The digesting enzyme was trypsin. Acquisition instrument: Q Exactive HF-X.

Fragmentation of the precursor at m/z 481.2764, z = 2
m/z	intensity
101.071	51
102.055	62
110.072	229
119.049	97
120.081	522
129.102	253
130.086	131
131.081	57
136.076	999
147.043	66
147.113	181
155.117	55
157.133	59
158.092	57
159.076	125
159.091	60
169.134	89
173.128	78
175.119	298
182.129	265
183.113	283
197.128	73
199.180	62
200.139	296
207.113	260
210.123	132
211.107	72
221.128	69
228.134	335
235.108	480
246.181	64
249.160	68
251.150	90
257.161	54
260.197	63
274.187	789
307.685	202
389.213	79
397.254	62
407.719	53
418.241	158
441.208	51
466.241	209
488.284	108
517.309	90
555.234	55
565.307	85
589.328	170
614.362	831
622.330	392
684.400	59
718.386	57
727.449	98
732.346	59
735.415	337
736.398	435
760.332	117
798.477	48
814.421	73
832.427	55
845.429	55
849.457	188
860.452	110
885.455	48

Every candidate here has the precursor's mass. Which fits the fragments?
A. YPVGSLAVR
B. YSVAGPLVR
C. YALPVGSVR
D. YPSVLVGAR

The peptide is YALPVGSVR (C).

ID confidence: very strong
Ions assigned: 136.076: Y immonium | 158.092: y1-NH3 | 175.119: y1 | 207.113: a2 | 235.108: b2 | 257.161: y2-NH3 | 274.187: y2 | 307.685: y6++ | 418.241: y4 | 517.309: y5 | 614.362: y6 | 727.449: y7 | 798.477: y8
Probably mixed in: INLGVGAYR (2+), giving 228.134: b2 | 466.241: y4 | 565.307: y5 | 622.330: y6 | 735.415: y7 | 849.457: y8